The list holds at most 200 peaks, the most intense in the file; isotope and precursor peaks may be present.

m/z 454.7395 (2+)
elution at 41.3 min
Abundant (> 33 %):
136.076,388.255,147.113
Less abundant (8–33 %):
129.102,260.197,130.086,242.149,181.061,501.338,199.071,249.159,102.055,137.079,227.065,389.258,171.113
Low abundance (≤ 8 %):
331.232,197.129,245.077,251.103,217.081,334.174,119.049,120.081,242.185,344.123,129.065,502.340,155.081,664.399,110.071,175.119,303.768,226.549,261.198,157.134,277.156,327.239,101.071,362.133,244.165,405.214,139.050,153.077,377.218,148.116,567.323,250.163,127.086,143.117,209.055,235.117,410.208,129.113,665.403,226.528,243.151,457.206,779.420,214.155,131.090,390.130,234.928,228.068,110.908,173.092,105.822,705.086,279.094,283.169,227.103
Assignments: 101.07: int. GA-CO | 102.06: a1 | 129.07: int. GA | 129.10: y1-H2O | 130.09: y1-NH3 | 131.09: y1-NH3 13C | 136.08: imm(Y) | 137.08: imm(Y) 13C | 143.12: int. IG-CO | 147.11: y1 | 148.12: y1 13C | 171.11: int. IG | 217.08: a2 | 227.07: b2-H2O | 228.07: b2-H2O 13C | 242.15: int. IGA | 242.19: y2-H2O | 243.15: int. IGA 13C | 245.08: b2 | 249.16: int. YI-CO | 250.16: int. YI-CO 13C | 251.10: int. DY-CO | 260.20: y2 | 261.20: y2 13C | 277.16: int. YI | 279.09: int. DY | 331.23: y3 | 334.17: int. YIG | 388.26: y4 | 389.26: y4 13C | 390.13: b3-H2O | 405.21: int. YIGA | 501.34: y5 | 502.34: y5 13C | 664.40: y6 | 665.40: y6 13C | 779.42: y7
Proposed sequence: EDYIGALK - 0.99
Formula: C41H65N9O14 | Theoretical neutral mass: 907.4651 Da | Precursor mass error: -0.7 ppm | Explained intensity: 80% | Bond coverage: 7 of 7 | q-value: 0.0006 | Taxon: Drosophila melanogaster | Measured neutral mass: 907.464 Da | Stretches of unproven order: none

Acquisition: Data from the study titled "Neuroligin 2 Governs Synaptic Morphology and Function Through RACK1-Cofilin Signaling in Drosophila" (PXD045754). The sample under study is from Drosophila melanogaster. Experimental condition: extract: affinity pull-down. Proteins were proteolysed with trypsin. Fragmentation: HCD; instrument: Q Exactive.